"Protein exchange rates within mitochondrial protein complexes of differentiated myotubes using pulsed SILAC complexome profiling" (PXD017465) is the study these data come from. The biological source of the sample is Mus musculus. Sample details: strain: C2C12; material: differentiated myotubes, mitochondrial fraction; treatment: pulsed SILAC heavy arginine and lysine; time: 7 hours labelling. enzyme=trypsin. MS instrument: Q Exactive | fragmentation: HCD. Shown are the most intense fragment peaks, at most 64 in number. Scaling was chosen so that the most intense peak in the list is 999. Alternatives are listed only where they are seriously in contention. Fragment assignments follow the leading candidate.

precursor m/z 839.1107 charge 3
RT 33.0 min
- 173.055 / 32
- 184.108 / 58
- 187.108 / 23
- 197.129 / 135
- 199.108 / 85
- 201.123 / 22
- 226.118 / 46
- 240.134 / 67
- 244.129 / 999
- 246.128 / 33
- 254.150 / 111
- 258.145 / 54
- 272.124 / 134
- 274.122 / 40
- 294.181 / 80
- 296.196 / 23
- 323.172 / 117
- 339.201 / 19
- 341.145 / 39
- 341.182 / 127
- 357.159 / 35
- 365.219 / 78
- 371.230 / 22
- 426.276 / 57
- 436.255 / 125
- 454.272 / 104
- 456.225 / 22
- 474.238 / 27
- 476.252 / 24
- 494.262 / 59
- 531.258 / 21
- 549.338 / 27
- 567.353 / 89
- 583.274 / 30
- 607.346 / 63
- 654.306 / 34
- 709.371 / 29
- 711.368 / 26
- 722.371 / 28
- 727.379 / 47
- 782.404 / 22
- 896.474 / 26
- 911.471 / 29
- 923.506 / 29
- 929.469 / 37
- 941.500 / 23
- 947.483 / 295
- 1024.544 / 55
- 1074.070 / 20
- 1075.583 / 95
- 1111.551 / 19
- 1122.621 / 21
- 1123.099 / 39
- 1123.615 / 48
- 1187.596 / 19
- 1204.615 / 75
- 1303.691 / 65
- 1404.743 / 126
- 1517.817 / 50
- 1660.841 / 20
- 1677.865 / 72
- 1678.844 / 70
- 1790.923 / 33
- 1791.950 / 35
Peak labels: 294.181 y2+, 365.219 y3+, 494.262 y4+, 607.346 y5+, 722.371 y6+, 947.483 y8+, 474.238 y8++, 1075.583 y9+, 1204.615 y10+, 1303.691 y11+, 1404.743 y12+, 1517.817 y13+, 1677.865 y14+, 1790.923 y15+, 1024.544 y18++, 1074.070 y19++, 1122.621 y20++, 272.124 b2+, 1111.551 b20++, 476.252 y4-H2O+, 929.469 y8-H2O+, 1187.596 y10-NH3+, 1660.841 y14-NH3+, 244.129 a2+, 341.182 a3+, 197.129 internal VP, 201.123 internal SI, 226.118 internal PQ, 240.134 internal EK-H2O, 246.128 internal IC[Carbamidomethyl]-CO, 254.150 internal PVG, 258.145 internal EK, 274.122 internal IC[Carbamidomethyl], 296.196 internal VPV, 341.145 internal PQD, 371.230 internal GSII, 567.353 internal PVGSII, 583.274 internal PQDIE, 654.306 internal PQDIEA
First choice: D[Carbamidomethyl]VPVGSIIC[Carbamidomethyl]ITVEKPQDIEAFK
How sure: 50%
Lower-ranked matches: [Carbamidomethyl]-DVPVGSIIC[Carbamidomethyl]ITVEKPQDIEAFK, 40%
Source protein: Dihydrolipoyllysine-residue acetyltransferase component of pyruvate dehydrogenase complex, mitochondrial (Dlat, Q8BMF4)
Protein positions: 155-176
Observed mass: 2514.310 Da